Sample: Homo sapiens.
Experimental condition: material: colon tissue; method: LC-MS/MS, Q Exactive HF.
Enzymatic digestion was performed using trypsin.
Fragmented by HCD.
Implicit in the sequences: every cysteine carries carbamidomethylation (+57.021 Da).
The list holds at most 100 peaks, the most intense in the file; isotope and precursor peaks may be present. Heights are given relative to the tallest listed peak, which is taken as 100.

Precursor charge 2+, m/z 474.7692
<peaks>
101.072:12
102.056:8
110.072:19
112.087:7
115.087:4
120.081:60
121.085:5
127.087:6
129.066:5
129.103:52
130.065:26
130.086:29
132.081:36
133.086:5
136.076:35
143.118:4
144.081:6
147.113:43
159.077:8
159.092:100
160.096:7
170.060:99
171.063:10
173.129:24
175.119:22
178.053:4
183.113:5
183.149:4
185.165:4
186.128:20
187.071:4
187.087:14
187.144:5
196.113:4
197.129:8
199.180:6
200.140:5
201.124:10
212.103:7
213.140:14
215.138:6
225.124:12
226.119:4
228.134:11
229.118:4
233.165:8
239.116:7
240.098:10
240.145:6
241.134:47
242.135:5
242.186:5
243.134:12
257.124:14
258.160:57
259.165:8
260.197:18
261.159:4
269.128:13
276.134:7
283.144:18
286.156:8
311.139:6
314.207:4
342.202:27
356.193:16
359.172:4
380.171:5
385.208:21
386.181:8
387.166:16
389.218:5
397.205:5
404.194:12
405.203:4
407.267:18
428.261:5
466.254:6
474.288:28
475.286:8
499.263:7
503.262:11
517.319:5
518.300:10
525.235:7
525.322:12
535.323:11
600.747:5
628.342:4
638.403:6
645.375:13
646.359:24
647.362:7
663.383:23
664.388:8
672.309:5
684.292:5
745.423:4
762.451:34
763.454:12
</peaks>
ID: WVQQFIK
Estimated probability: 99%
Theoretical neutral mass: 947.5229 Da
Precursor error: +1.0 ppm
Bonds covered: 6 of 6
From protein: Beta-1,4-N-acetylgalactosaminyltransferase 3 (B4GALNT3, Q6L9W6)
Location: 800-806
Taxon: Homo sapiens
Measured neutral mass: 947.524 Da
Ions assigned:
101.072 → Imm-Q
120.081 → Imm-F
121.085 → Imm-F+i
129.103 → y1-H2O
130.086 → y1-NH3
147.113 → y1
159.092 → Imm-W
160.096 → Imm-W+i
242.186 → y2-H2O
258.160 → a2
259.165 → a2+i
260.197 → y2
286.156 → b2
356.193 → internal-VQQ
389.218 → internal-QFI
404.194 → internal-QQF
407.267 → y3
466.254 → precursor-NH3^2
503.262 → internal-VQQF
518.300 → y4-NH3
535.323 → y4
646.359 → y5-NH3
647.362 → y5-NH3+i
663.383 → y5
664.388 → y5+i
672.309 → b5-NH3
745.423 → y6-NH3
762.451 → y6
763.454 → y6+i